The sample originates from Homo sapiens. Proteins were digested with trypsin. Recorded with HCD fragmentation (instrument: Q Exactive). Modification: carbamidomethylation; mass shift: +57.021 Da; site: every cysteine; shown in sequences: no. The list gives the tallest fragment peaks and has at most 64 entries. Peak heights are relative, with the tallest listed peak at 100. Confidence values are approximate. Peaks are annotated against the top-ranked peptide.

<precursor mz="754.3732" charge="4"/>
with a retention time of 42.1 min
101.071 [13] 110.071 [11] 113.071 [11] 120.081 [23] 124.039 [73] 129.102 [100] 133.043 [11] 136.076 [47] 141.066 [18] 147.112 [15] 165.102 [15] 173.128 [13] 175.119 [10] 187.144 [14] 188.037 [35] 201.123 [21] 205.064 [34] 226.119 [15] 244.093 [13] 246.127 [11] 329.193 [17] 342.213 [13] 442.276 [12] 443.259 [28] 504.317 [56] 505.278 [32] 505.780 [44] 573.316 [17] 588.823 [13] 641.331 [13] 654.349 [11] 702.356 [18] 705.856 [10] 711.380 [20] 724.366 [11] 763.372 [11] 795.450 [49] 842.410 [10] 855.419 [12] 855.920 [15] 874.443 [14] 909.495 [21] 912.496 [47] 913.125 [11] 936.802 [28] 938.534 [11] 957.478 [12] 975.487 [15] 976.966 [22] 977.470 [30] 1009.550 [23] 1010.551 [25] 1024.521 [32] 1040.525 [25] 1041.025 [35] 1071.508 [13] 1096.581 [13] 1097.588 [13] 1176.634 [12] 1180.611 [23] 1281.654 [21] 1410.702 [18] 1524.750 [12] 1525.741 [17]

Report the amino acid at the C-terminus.
Lysine [K].

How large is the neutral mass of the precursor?
3013.464 Da, obtained as 4 × (m/z − 1.00728).

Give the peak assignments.
y1 = 147.112 | y4 = 504.317 | y7 = 795.450 | y8 = 909.495 | y9 = 1024.521 | y11 = 1180.611 | y12 = 1281.654 | y12 2+ = 641.331 | y13 = 1410.702 | y13 2+ = 705.856 | y15 2+ = 842.410 | b3 = 342.213 | b4 = 443.259 | b7 = 711.380 | b8 = 874.443 | b9 = 975.487 | y1-H2O = 129.102 | b2-NH3 = 226.119 | b2-H2O 2+ = 113.071 | b9-H2O = 957.478 | immonium Q = 101.071 | immonium H = 110.071 | immonium F = 120.081 | immonium C(cam) = 133.043 | immonium Y = 136.076

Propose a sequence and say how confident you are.
NKVTPNGYTLDQCIQ(deam)TGVDNPGHPFIK
Confidence in the match: confident
Competing matches: none